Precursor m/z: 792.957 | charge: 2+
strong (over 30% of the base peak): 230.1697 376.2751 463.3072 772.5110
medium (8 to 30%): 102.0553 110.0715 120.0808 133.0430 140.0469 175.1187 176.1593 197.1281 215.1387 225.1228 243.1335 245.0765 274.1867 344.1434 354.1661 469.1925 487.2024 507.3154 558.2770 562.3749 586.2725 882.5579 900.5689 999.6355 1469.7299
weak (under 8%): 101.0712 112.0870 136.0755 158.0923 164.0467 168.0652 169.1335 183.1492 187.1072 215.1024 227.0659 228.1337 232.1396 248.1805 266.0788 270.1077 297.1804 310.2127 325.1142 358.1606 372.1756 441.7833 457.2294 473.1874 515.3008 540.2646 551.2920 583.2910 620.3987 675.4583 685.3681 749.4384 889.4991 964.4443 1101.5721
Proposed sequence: ELEDVVQPIVSK(+229.16)
Confidence: 99%
Runners-up: none in contention
Modified residues: a TMT 6/10/11-plex tag on K12
Molecular formula: C68[13C]4H122N15[15N]O23
Calculated monoisotopic mass: 1583.8973 Da
Matched intensity: 62%
Taxon: Nematostella vectensis
Measured neutral mass: 1583.899 Da
Peak identities: 376.2751: y1, 463.3072: y2, 562.3749: y3, 675.4583: y4, 772.5110: y5, 900.5689: y6, 999.6355: y7, 243.1335: b2, 372.1756: b3, 487.2024: b4, 586.2725: b5, 882.5579: y6-H2O, 441.7833: y6-H2O^2, 225.1228: b2-H2O, 354.1661: b3-H2O, 469.1925: b4-H2O, 102.0553: a1, 215.1387: a2, 558.2770: a5, 187.1072: int VS, 215.1024: int DV, 227.0659: int ED-H2O, 228.1337: int VQ, 245.0765: int ED, 310.2127: int PIV, 344.1434: int EDV, 358.1606: int LED, 457.2294: int LEDV, 101.0712: imm. Q, 230.1697: tag ion

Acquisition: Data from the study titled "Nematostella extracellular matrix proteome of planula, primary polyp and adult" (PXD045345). Sample origin: Nematostella vectensis. The sample: material: decellularized mesoglea (extracellular matrix). Digestion was done with trypsin. Source instrument: Q Exactive.